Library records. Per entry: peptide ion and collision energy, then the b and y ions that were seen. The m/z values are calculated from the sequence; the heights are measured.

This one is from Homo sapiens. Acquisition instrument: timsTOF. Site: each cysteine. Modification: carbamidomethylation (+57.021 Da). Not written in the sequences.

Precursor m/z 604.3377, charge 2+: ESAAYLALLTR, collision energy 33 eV
Mz: 288.119 | I: 47.0 | ion: b3; Mz: 359.156 | I: 49.7 | ion: b4; Mz: 389.251 | I: 27.0 | ion: y3;
Mz: 502.335 | I: 14.6 | ion: y4; Mz: 522.219 | I: 26.0 | ion: b5; Mz: 573.372 | I: 39.5 | ion: y5;
Mz: 686.456 | I: 54.6 | ion: y6; Mz: 849.519 | I: 100.0 | ion: y7; Mz: 920.556 | I: 40.6 | ion: y8;
Mz: 991.594 | I: 31.9 | ion: y9; Mz: 1078.625 | I: 19.5 | ion: y10

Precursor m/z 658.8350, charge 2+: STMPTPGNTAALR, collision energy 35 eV
Mz: 430.277 | I: 16.3 | ion: y4; Mz: 518.228 | I: 54.1 | ion: b5; Mz: 645.368 | I: 25.9 | ion: y6;
Mz: 702.389 | I: 32.6 | ion: y7; Mz: 799.442 | I: 100.0 | ion: y8; Mz: 900.490 | I: 49.6 | ion: y9;
Mz: 997.543 | I: 82.2 | ion: y10; Mz: 1029.467 | I: 8.9 | ion: b11; Mz: 1128.583 | I: 62.9 | ion: y11

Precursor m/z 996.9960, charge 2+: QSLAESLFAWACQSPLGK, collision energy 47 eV
Mz: 204.134 | I: 98.1 | ion: y2; Mz: 329.182 | I: 63.2 | ion: b3; Mz: 400.219 | I: 79.2 | ion: b4;
Mz: 414.271 | I: 89.6 | ion: y4; Mz: 501.303 | I: 59.4 | ion: y5; Mz: 529.262 | I: 100.0 | ion: b5;
Mz: 616.294 | I: 42.5 | ion: b6; Mz: 629.362 | I: 26.4 | ion: y6; Mz: 729.378 | I: 42.5 | ion: b7;
Mz: 789.392 | I: 86.8 | ion: y7; Mz: 860.429 | I: 98.1 | ion: y8; Mz: 947.483 | I: 9.4 | ion: b9;
Mz: 1046.509 | I: 8.5 | ion: y9; Mz: 1117.546 | I: 55.7 | ion: y10; Mz: 1133.563 | I: 76.4 | ion: b10;
Mz: 1264.614 | I: 31.1 | ion: y11; Mz: 1377.698 | I: 47.2 | ion: y12; Mz: 1464.730 | I: 58.5 | ion: y13

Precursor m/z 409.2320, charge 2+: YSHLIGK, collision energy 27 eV
Mz: 204.134 | I: 56.0 | ion: y2; Mz: 317.218 | I: 55.0 | ion: y3; Mz: 388.162 | I: 44.0 | ion: b3;
Mz: 430.302 | I: 100.0 | ion: y4; Mz: 501.246 | I: 69.7 | ion: b4; Mz: 567.361 | I: 56.9 | ion: y5;
Mz: 614.330 | I: 24.8 | ion: b5; Mz: 654.393 | I: 62.4 | ion: y6; Mz: 671.351 | I: 56.9 | ion: b6

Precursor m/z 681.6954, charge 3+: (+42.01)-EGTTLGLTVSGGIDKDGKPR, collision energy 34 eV
Mz: 400.267 | I: 21.1 | ion: y3; Mz: 601.283 | I: 37.8 | ion: b6; Mz: 714.367 | I: 18.7 | ion: b7;
Mz: 815.415 | I: 26.3 | ion: b8; Mz: 815.437 | I: 33.1 | ion: y7; Mz: 822.410 | I: 100.0 | ion: b17 2+;
Mz: 928.521 | I: 7.2 | ion: y8; Mz: 936.513 | I: 45.8 | ion: y19 2+; Mz: 985.543 | I: 18.3 | ion: y9;
Mz: 1058.536 | I: 19.5 | ion: b11

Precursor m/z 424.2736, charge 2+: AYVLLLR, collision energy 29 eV
Mz: 235.108 | I: 66.8 | ion: b2; Mz: 288.203 | I: 45.6 | ion: y2; Mz: 401.287 | I: 42.6 | ion: y3;
Mz: 514.371 | I: 40.2 | ion: y4; Mz: 613.440 | I: 100.0 | ion: y5; Mz: 776.503 | I: 32.5 | ion: y6